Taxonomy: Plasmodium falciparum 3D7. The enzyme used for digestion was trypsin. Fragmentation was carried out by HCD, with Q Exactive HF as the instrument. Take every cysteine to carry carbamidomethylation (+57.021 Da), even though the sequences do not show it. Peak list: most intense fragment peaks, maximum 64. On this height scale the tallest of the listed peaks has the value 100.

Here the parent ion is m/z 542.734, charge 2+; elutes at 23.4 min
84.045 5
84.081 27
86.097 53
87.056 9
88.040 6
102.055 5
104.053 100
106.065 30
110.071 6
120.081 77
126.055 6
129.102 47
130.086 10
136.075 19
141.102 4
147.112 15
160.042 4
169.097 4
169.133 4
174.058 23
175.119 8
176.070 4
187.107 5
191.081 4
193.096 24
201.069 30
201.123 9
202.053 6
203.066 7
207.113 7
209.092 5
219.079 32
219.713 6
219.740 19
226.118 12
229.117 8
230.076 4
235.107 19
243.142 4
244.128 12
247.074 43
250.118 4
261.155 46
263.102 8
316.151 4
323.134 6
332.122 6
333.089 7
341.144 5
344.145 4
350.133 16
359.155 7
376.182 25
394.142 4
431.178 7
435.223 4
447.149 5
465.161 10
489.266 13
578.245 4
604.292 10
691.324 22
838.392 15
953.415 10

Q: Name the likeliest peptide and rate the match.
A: MDFSDIDNK (prob. 0.99)

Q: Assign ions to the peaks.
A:
  147.112 y1+ +K
  261.155 y2+ +N
  376.182 y3+ +D
  489.266 y4+ +I
  604.292 y5+ +D
  691.324 y6+ +S
  838.392 y7+ +F
  953.415 y8+ +D
  247.074 b2+ +MD
  394.142 b3+ +F
  129.102 y1-H2O+
  130.086 y1-NH3+
  243.142 y2-H2O+
  244.128 y2-NH3+
  359.155 y3-NH3+
  219.079 a2+
  201.123 int DI-CO
  203.066 int SD
  207.113 int FS-CO
  229.117 int DI
  230.076 int DN
  235.107 int FS
  263.102 int DF
  316.151 int SDI
  332.122 int DFS-H2O
  344.145 int DID
  350.133 int DFS
  431.178 int SDID
  465.161 int DFSD
  84.081 K-NH3 immonium
  86.097 L/I immonium
  87.056 N immonium
  88.040 D immonium
  104.053 M immonium
  120.081 F immonium

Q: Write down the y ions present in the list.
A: y1, y2, y3, y4, y5, y6, y7 and y8.

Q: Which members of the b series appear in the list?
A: b2 and b3.